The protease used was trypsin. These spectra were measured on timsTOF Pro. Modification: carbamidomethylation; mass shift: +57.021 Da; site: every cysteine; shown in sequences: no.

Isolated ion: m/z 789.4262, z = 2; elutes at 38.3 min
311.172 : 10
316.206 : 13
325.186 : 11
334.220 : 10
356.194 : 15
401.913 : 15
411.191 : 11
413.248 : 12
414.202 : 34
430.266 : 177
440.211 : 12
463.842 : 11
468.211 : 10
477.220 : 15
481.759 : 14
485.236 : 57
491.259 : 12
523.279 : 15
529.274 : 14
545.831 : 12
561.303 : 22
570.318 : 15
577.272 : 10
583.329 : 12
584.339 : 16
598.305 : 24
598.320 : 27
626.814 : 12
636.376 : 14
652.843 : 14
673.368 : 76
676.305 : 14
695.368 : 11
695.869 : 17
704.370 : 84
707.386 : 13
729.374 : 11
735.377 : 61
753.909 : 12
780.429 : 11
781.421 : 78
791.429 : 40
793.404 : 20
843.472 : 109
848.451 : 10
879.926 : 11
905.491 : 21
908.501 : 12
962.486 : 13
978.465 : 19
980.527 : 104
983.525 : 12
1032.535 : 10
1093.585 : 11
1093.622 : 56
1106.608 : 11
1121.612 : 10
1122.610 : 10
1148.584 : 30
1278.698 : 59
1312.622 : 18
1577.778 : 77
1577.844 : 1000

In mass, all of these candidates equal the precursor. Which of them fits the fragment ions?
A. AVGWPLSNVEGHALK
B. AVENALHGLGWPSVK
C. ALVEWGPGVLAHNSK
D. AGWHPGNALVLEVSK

Option B.

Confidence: 0.99
Identified fragments:
430.266	y4
673.368	y6
843.472	y8
980.527	y9
1093.622	y10
1278.698	y12
704.370	y13²⁺
753.909	y14²⁺
414.202	b4
485.236	b5
598.320	b6
735.377	b7
905.491	b9
481.759	b10²⁺
1148.584	b11
695.368	y13-H2O²⁺
695.869	y13-NH3²⁺
468.211	b5-NH3
707.386	a7
780.429	precursor-H2O²⁺
1577.844	precursor